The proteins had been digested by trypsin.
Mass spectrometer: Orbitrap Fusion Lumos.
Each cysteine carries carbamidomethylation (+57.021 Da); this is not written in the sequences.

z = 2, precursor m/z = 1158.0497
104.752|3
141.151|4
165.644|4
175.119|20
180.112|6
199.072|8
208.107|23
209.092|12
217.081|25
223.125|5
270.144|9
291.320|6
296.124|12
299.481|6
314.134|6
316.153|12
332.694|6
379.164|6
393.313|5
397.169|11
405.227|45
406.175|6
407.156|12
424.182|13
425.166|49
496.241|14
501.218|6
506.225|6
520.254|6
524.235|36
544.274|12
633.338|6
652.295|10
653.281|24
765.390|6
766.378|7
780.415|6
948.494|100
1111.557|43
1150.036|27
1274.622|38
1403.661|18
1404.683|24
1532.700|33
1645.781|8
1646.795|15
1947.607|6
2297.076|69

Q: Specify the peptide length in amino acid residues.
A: Its length is 19 residues.

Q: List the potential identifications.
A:
* QPSEVELEEYYPAFLDMVR | 0.99

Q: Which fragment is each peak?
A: 175.119 (y1), 199.072 (int(SE-H2O)), 208.107 (b2-H2O), 209.092 (b2-NH3), 217.081 (int(SE)), 296.124 (b3-NH3), 314.134 (int(PSE)), 405.227 (y3), 424.182 (b4-H2O), 425.166 (b4-NH3), 501.218 (int(ELEE)), 520.254 (y4), 524.235 (b5-NH3), 544.274 (int(PAFLD)), 633.338 (y5), 652.295 (b6-H2O), 653.281 (b6-NH3), 948.494 (y8), 1111.557 (y9), 1274.622 (y10), 1403.661 (y11), 1532.700 (y12), 1645.781 (y13), 1646.795 (y13 iso1)

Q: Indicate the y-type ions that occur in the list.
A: y1, y3, y4, y5, y8, y9, y10, y11, y12 and y13.

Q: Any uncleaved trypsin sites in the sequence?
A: Missed sites: 0.

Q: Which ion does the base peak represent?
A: m/z 948.494 is due to y8, that is, the last 8 residues (PAFLDMVR), charge 1+.